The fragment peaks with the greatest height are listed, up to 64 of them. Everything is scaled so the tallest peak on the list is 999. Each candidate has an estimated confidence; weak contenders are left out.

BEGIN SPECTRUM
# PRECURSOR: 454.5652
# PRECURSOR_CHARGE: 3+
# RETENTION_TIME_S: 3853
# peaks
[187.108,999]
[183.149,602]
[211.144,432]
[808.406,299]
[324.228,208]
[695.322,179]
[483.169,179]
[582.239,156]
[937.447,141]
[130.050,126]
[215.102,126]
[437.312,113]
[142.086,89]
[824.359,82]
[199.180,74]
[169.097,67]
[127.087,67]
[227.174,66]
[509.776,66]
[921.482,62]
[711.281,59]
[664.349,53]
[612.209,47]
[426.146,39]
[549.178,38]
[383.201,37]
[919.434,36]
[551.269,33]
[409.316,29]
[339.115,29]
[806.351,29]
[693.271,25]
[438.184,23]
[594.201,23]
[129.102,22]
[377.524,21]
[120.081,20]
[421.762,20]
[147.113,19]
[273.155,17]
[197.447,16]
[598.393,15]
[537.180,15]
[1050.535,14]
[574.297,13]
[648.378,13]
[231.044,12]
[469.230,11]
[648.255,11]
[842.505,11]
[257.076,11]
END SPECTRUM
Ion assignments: 147.11: y1 +K, 612.21: y3 +GC(+305.07), 711.28: y4 +V, 824.36: y5 +L, 937.45: y6 +I, 469.23: y6++, 1050.54: y7 +I, 574.30: y8++ +P, 383.20: y8+++, 215.10: b2 +DV, 129.10: y1-H2O, 537.18: y2-H2O, 594.20: y3-H2O, 693.27: y4-H2O, 187.11: a2, 324.23: internal PII, 437.31: internal PIIL
Ranked matches:
* DVPIILVGC(+305.07)K (75%)

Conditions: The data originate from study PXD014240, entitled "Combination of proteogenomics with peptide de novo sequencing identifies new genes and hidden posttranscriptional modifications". Sample source (organism): Sordaria macrospora. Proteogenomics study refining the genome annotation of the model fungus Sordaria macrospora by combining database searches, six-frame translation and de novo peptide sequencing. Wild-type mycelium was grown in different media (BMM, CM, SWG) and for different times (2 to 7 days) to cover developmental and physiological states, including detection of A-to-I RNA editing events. Cleavage enzyme: trypsin.